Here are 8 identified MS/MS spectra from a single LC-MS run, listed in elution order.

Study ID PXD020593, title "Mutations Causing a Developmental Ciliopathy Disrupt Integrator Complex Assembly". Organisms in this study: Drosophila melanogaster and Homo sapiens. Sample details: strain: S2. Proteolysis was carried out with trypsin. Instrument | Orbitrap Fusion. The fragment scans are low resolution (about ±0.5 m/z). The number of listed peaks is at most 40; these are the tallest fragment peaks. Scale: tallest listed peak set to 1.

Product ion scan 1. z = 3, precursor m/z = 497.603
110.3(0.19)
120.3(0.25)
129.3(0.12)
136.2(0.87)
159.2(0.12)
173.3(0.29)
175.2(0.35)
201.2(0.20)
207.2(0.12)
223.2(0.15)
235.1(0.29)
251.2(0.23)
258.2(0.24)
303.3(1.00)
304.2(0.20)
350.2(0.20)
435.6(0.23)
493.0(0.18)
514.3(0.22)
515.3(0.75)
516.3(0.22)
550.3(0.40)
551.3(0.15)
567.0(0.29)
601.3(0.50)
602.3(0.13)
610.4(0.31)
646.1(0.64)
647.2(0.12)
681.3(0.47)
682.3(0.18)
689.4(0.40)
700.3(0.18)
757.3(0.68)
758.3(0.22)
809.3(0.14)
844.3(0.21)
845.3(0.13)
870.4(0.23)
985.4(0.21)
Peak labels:
- y2, 303.3
- y7, 757.3
- y12 2+, 646.1
- y5, 601.3
- y13 2+, 689.4
- y1, 175.2
- y11 2+, 610.4
- a2, 173.3
- y10 2+, 567.0
- F immonium, 120.3
- y8, 870.4
- y8 2+, 435.6
- y7 iso1, 758.3
- y4, 514.3
- y9, 985.4
- b2, 201.2
- y6, 700.3
- y5 iso1, 602.3
Best match: LSASFDLGVSPNKR
Certainty: high
Stretches of unproven order: P11-N12

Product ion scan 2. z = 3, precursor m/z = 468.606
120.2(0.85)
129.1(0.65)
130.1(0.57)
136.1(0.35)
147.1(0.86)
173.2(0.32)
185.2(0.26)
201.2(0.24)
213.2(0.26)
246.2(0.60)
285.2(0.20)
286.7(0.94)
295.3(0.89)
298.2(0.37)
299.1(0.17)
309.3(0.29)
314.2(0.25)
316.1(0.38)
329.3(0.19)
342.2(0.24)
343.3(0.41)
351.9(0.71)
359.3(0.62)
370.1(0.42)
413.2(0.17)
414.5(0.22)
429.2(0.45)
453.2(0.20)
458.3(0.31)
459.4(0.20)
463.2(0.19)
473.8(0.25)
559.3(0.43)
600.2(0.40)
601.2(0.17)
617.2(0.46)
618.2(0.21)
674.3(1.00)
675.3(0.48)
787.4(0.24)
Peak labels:
- y6, 674.3
- y1, 147.1
- F immonium, 120.2
- y1-H2O, 129.1
- y3, 359.3
- y2, 246.2
- y6 iso1, 675.3
- b5, 617.2
- y5, 559.3
- y4, 458.3
- b5 2+, 309.3
- b8 2+, 473.8
- y3-NH3, 342.2
- y7, 787.4
- b5 iso1, 618.2
- b4-NH3, 453.2
- b3, 413.2
Best match: KFHGFIDTVLVK
Certainty: high
Stretches of unproven order: K1-H3, G4-F5

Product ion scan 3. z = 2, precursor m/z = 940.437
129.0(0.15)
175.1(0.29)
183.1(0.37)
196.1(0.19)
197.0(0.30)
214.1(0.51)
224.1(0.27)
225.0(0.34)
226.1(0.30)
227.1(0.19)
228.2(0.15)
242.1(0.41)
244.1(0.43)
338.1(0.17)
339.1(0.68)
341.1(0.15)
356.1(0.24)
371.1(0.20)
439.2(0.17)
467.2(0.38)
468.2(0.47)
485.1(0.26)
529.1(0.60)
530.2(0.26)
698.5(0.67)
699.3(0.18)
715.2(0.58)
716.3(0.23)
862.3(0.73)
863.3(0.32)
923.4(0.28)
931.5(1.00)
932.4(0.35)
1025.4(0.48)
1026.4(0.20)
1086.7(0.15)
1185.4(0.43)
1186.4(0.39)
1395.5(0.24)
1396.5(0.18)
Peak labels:
- parent-H2O 2+, 931.5
- y8, 862.3
- b3-NH3, 339.1
- y12 2+, 698.5
- y5, 529.1
- y7, 715.2
- a2, 214.1
- y9, 1025.4
- b4-NH3, 468.2
- y10, 1185.4
- b2, 242.1
- y10 iso1, 1186.4
- b4-H2O, 467.2
- b2-NH3, 225.0
- y8 iso1, 863.3
- y1, 175.1
- b2-H2O, 224.1
- b4, 485.1
- y5 iso1, 530.2
- b3, 356.1
- y12, 1395.5
- y7 iso1, 716.3
- y9 iso1, 1026.4
- y12 iso1, 1396.5
- b3-H2O, 338.1
Best match: QLNEPIC[Carbamidomethyl]YFGEGPAER
Certainty: high
Stretches of unproven order: Q1-L2, P5-I6, G10-E11, G12-E15

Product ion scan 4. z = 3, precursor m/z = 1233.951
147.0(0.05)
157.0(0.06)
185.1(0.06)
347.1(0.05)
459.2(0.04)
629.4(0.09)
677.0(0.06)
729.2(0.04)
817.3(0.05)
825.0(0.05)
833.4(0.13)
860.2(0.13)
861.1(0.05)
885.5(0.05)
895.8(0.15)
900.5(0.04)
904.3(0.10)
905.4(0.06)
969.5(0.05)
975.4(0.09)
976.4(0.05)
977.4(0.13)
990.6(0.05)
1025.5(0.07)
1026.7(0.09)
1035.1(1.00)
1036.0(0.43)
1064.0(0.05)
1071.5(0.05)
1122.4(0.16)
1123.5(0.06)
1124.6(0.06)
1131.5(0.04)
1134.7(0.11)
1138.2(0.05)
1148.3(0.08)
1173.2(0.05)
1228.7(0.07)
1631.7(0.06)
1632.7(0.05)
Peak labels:
- b19 2+, 1035.1
- y11, 1122.4
- b17 2+, 895.8
- y8, 833.4
- b18 2+, 977.4
- y32 3+, 1134.7
- y9, 904.3
- y20 2+, 1026.7
- y10, 975.4
- b21 2+, 1148.3
- b9, 1025.5
- y9 iso1, 905.4
- y11 iso1, 1123.5
- a2, 157.0
- b2, 185.1
- y10 iso1, 976.4
- b10, 1138.2
- y3, 347.1
- y1, 147.0
- b15 2+, 825.0
- a7, 729.2
- y22 2+, 1131.5
Best match: SPNC[Carbamidomethyl]QGLMHLSGRPIAAYDPEGLIFAAGVNSESIK
Certainty: high
Stretches of unproven order: S1-P2, C4-H9, S11-R13, P14-I15, P20-E21, G22-I24, G28-E32, S33-I34

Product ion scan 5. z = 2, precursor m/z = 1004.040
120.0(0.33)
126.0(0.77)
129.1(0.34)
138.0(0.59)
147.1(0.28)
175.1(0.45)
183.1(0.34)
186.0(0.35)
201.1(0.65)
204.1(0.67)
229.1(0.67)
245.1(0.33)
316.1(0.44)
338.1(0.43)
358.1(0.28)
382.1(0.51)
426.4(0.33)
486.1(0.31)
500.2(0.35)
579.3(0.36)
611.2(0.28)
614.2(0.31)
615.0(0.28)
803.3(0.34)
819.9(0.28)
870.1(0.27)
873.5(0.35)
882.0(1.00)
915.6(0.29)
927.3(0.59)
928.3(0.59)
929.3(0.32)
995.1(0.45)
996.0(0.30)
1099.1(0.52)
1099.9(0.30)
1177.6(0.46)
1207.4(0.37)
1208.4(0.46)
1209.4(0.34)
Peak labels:
- y14 2+, 882.0
- b3, 382.1
- y1, 175.1
- parent-H2O 2+, 995.1
- b2, 245.1
- F immonium, 120.0
- b5, 611.2
Best match: MLHQTFNGIWQLLHIR
Certainty: fairly high
Stretches of unproven order: M1-L2, Q4-T5, F6-I15

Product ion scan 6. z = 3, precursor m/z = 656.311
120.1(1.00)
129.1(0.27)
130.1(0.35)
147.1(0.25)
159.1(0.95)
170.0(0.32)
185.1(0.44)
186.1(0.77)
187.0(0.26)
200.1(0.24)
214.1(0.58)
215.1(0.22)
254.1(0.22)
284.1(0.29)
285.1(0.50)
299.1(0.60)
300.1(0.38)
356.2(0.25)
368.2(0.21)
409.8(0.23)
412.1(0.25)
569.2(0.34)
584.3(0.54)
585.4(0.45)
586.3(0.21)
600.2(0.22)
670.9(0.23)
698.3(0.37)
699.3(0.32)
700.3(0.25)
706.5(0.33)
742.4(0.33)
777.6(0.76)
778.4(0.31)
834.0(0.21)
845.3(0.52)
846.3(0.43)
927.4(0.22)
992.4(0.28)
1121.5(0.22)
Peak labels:
- F immonium, 120.1
- W immonium, 159.1
- y7, 845.3
- y5 2+, 285.1
- y6, 698.3
- y5, 569.2
- b2-NH3, 284.1
- y8, 992.4
- y1, 147.1
- y2-H2O, 200.1
- y9, 1121.5
- b5-H2O, 600.2
- y14 2+, 834.0
Best match: WNTDTVEEFFETHLAK
Certainty: fairly high
Stretches of unproven order: W1-N2, T3-E7, T12-A15

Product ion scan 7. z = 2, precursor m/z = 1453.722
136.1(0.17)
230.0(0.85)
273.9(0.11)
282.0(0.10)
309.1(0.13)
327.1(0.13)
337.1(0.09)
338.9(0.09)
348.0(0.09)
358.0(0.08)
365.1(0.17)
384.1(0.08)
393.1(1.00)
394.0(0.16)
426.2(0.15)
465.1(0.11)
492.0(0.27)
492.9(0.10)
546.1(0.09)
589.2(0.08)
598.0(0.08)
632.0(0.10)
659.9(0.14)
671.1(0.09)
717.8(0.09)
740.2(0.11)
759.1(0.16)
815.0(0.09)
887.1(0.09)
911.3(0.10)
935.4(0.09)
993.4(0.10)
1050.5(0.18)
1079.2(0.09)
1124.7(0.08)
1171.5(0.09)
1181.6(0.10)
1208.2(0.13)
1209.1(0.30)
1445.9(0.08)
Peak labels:
- b3, 393.1
- b2, 230.0
- b4, 492.0
- y9, 1050.5
- a3, 365.1
- Y immonium, 136.1
- b7, 759.1
- b3 iso1, 394.0
- b6, 659.9
- y22 2+, 1208.2
- b4 iso1, 492.9
- y8, 935.4
- b5, 589.2
Best match: DNYVPAVSALEQDIIEVDADTKEMLK
Certainty: fairly high
Stretches of unproven order: D1-N2, S8-V17, A19-K26

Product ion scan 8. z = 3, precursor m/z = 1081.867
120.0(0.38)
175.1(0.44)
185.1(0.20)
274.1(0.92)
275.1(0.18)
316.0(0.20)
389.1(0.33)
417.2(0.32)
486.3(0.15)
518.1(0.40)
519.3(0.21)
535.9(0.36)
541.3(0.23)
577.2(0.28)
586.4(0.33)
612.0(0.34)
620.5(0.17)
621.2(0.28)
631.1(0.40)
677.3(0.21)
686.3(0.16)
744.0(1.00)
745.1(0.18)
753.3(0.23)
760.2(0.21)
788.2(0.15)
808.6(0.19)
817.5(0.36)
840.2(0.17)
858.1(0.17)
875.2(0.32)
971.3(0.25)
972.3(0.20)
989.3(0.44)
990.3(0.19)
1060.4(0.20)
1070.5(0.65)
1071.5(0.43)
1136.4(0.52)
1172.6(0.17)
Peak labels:
- b14 2+, 744.0
- y2, 274.1
- b10, 1070.5
- y9, 1136.4
- y8, 989.3
- y1, 175.1
- b10 iso1, 1071.5
- y5, 631.1
- y4, 518.1
- F immonium, 120.0
- b15 2+, 817.5
- b10 2+, 535.9
- b11 2+, 586.4
- y3, 389.1
- y7, 875.2
- b6-NH3, 621.2
- b9 or y8-H2O, 971.3
- b7, 753.3
- b5, 541.3
- y6, 760.2
- y5 2+, 316.0
- b2, 185.1
- b15-H2O 2+, 808.6
- y8 iso1, 990.3
- y7-NH3, 858.1
- y20 2+, 1172.6
- b13 2+, 686.3
- b9 2+, 486.3
Best match: LALSRPDFAVTSLDFLVDM[Oxidation]FNDEIEDVR
Certainty: high
Stretches of unproven order: L1-A2, L3-R5, P6-D7, S12-L13, L16-M19